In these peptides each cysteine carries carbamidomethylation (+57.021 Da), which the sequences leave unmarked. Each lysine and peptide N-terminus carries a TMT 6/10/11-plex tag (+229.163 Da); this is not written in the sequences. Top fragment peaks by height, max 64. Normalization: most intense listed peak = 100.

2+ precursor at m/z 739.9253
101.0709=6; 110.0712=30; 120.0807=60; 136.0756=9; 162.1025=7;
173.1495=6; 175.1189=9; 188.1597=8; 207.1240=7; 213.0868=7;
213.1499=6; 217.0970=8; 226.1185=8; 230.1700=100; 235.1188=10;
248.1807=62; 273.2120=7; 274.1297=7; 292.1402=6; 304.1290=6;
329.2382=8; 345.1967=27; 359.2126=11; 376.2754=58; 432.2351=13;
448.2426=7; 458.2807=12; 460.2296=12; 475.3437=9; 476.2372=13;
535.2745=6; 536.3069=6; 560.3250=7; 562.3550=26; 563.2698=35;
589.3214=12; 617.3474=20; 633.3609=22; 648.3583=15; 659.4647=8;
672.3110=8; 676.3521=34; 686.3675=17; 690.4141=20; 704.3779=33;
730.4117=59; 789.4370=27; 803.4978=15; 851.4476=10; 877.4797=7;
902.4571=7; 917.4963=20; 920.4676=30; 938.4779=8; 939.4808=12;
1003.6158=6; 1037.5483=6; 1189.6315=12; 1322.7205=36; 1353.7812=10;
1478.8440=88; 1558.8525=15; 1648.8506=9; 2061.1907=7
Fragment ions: 376.2754 (y1 +K) | 562.3550 (y2 +W) | 690.4141 (y3 +Q) | 803.4978 (y4 +I) | 1003.6158 (y6 +SI) | 345.1967 (b1 +D) | 476.2372 (b2 +M) | 563.2698 (b3 +S) | 676.3521 (b4 +I) | 789.4370 (b5 +I) | 917.4963 (b6 +Q) | 448.2426 (a2) | 535.2745 (a3) | 648.3583 (a4) | 1478.8440 (p) | 101.0709 (immonium Q) | 230.1700 (tag ion)
Match: DMSIIQWK
Assignment confidence: 0.99
Modifications: only the fixed ones; Elemental formula: C62[13C]8H113N13[15N]2O17S; Theoretical neutral mass: 1477.8369 Da; Error: -0.6 ppm; Explained intensity: 42%; Bond coverage: 7 of 7; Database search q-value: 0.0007; Protein's organism: Homo sapiens; Observed mass: 1477.836 Da

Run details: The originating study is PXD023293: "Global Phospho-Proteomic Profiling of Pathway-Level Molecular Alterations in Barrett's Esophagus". Sampled organism(s): Homo sapiens. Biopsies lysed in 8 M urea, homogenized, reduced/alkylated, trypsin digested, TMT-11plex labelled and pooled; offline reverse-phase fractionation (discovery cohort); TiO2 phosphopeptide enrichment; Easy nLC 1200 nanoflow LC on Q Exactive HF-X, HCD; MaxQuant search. Experimental condition: material: esophageal biopsy; multiplexed: Barrett's esophagus, paired adjacent normal and non-Barrett's control biopsies. Peptides were produced with trypsin as the protease. What were the spectra measured on? Q Exactive HF-X. Where isotope peaks gave a fragment's charge, it was converted to its singly charged m/z.